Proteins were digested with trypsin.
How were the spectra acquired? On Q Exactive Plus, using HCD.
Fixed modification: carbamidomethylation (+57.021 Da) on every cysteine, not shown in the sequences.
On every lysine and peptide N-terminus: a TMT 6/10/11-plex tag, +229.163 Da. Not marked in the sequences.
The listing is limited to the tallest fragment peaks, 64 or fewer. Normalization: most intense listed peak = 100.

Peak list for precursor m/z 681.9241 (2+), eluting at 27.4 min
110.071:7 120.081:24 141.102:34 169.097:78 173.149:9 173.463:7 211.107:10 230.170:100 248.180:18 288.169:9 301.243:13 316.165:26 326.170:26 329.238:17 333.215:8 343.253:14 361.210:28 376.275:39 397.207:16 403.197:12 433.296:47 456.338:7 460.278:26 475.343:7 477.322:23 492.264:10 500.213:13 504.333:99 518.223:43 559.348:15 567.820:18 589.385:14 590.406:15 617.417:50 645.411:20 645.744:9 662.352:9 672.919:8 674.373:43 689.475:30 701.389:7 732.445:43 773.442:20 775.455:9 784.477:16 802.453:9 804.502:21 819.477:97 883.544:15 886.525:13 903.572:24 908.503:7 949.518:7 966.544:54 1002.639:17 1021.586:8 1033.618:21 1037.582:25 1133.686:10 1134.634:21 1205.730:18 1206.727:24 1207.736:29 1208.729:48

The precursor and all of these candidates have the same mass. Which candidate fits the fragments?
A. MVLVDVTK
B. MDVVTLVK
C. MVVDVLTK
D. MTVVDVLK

The answer is MVVDVLTK, option C.

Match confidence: confident
Marked peaks:
| m/z | ion |
|---|---|
| 376.275 | y1 |
| 477.322 | y2 |
| 590.406 | y3 |
| 689.475 | y4 |
| 804.502 | y5 |
| 903.572 | y6 |
| 1002.639 | y7 |
| 361.210 | b1 |
| 460.278 | b2 |
| 559.348 | b3 |
| 674.373 | b4 |
| 773.442 | b5 |
| 886.525 | b6 |
| 333.215 | a1 |
| 672.919 | precursor-H2O^2+ |
| 230.170 | cleaved tag |
Probably mixed in: ILGFDNVK (2+), giving b2 456.338, y2 475.343, y3 589.385, b5 775.455, y6 908.503, y7 1021.586